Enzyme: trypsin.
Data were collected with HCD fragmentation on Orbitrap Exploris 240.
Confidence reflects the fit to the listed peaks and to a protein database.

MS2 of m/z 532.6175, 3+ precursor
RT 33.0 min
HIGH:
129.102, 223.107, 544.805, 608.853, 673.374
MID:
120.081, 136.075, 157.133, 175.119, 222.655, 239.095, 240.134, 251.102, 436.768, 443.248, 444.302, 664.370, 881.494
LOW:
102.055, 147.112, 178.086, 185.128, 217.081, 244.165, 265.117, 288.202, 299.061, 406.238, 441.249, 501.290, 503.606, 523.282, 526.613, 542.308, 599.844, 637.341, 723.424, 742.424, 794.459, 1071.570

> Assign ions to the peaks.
{"102.055": "immonium E", "136.075": "immonium Y", "175.119": "y1", "217.081": "int. SE", "222.655": "y3++", "223.107": "a2", "251.102": "b2", "288.202": "y2", "406.238": "y10+++", "436.768": "y7++", "443.248": "int. ELSL", "444.302": "y3", "501.290": "y8++", "503.606": "y12+++", "526.613": "parent-H2O+++", "542.308": "y4-NH3", "544.805": "y9++", "599.844": "y10-H2O++", "608.853": "y10++", "664.370": "y11-H2O++", "673.374": "y11++", "742.424": "y6-NH3", "1071.570": "y9-NH3"}

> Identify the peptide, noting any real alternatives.
SYEKSELSLDRLR [high, 99%]